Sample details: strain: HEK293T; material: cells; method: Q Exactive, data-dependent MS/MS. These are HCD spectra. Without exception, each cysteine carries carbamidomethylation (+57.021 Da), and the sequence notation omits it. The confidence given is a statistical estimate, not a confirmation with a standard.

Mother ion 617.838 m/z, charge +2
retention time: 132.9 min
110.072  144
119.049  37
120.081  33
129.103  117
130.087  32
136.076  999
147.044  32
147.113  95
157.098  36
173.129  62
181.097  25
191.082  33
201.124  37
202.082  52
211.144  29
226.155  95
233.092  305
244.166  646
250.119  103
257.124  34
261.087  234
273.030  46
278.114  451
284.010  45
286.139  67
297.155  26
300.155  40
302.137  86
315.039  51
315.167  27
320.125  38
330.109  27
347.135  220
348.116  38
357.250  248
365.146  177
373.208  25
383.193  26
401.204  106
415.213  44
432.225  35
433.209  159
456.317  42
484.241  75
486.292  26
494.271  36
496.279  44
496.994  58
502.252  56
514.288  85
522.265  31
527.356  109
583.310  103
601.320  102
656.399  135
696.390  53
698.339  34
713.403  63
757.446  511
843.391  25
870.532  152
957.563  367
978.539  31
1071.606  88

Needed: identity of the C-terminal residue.
K, lysine.

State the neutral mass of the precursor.
A neutral mass of 1233.661 Da follows from (m/z − 1.00728) × 2.

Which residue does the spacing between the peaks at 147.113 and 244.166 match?
The gap is 97.053, which matches proline (P), residue mass 97.053.

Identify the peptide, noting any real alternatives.
YNSLTEAVLPK [99%]

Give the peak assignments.
129.103 -> y1-H2O, 130.087 -> y1-NH3, 136.076 -> imm. Y, 147.113 -> y1, 173.129 -> SL-CO internal, 201.124 -> SL internal, 202.082 -> NS internal, 211.144 -> LP internal, 226.155 -> y2-H2O, 244.166 -> y2, 250.119 -> a2, 261.087 -> b2-NH3, 278.114 -> b2, 297.155 -> NSL-H2O internal, 300.155 -> EAV internal, 302.137 -> TEA internal, 315.167 -> NSL internal, 347.135 -> b3-H2O, 348.116 -> b3-NH3, 357.250 -> y3, 365.146 -> b3, 401.204 -> TEAV internal, 456.317 -> y4, 527.356 -> y5, 656.399 -> y6, 757.446 -> y7, 870.532 -> y8, 957.563 -> y9, 1071.606 -> y10

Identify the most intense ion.
That peak, m/z 136.076, is imm. Y: the immonium ion of tyrosine.

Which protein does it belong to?
Protein NipSnap homolog 1 (NIPSNAP1, Q9BPW8), residues 87 to 97.

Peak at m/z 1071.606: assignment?
The ion at m/z 1071.606 is y10, corresponding to the last 10 residues (NSLTEAVLPK), charge 1+.

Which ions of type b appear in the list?
b2 and b3.